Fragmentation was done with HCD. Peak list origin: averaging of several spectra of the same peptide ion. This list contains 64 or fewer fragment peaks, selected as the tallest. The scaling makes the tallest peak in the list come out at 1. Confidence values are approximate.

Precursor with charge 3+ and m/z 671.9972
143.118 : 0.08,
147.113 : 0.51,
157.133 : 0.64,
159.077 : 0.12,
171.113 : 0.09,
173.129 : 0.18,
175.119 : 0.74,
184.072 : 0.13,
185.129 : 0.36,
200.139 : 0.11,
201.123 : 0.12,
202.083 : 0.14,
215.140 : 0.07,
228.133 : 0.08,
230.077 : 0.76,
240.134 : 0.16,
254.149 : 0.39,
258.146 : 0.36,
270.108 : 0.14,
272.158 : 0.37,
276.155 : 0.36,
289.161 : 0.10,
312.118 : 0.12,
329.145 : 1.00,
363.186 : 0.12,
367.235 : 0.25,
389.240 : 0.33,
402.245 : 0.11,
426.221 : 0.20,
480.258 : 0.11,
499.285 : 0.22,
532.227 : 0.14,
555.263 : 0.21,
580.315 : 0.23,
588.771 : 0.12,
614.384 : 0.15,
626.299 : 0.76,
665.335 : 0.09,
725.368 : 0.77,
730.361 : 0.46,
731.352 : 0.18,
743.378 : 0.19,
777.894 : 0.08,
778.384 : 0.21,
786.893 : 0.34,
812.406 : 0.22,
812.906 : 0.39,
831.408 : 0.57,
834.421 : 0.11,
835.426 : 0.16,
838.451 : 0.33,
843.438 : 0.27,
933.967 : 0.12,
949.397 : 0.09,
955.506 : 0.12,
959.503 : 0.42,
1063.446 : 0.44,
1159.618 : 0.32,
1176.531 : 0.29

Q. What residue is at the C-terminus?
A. R = arginine.

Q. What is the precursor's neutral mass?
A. 2012.970 Da, found by subtracting 1.00728 from the m/z and multiplying the difference by 3.

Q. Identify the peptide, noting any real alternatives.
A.
- SAESRAESMNLLVAEHNR 99%

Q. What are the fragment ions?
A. 159.077 b2, 175.119 y1, 270.108 b3-H2O, 289.161 y2, 363.186 y6(2+), 426.221 y3, 532.227 b10(2+), 555.263 y4, 588.771 b11(2+), 626.299 y5, 725.368 y6, 730.361 b14(2+), 838.451 y7, 949.397 b9, 1063.446 b10, 1176.531 b11

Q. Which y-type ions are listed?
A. y1, y2, y3, y4, y5, y6 and y7.

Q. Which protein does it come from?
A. O-antigen ligase (waaL, P27243), residues 308 to 325.

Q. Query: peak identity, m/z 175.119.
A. mz=175.119; ion=y1; description=the last residue (R), charge 1+

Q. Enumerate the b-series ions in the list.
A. b2, b9, b10, b11 and b14.